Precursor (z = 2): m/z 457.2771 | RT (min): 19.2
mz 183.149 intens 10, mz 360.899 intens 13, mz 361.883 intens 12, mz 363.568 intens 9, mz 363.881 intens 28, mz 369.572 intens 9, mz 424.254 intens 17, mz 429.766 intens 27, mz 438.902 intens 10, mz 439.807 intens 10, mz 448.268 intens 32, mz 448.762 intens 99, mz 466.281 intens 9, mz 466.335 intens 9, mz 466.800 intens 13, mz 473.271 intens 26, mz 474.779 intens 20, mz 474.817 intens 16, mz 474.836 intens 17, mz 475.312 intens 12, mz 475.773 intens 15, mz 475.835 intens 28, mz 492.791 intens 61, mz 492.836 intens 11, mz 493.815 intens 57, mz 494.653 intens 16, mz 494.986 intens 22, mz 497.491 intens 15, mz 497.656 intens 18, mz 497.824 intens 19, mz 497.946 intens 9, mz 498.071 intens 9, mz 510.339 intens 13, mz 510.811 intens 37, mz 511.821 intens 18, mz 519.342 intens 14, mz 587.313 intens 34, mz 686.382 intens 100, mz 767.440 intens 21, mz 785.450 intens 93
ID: KVVNPTQK
Probability: 99%
Chemical formula: C40H72N12O12
Calculated monoisotopic mass: 912.5393 Da
Matched intensity: 42%
Order not shown by the fragments: P5-Q7
Annotation:
* 686.38 = y6
* 448.76 = parent-NH3++
* 785.45 = y7
* 587.31 = y5
* 448.27 = parent-H2O++
* 473.27 = y4
* 767.44 = b7
* 424.25 = b4-NH3

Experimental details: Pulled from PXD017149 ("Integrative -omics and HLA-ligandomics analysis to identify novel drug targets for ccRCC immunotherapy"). The biological material was derived from Homo sapiens. Sample conditions: material: tumor tissue; clinical group: clear cell renal cell carcinoma; extract: HLA class I peptides (W6/32 immunoprecipitation). The peptides were analyzed without enzymatic digestion. Tandem mass spectra were obtained on LTQ Orbitrap by means of CID fragmentation.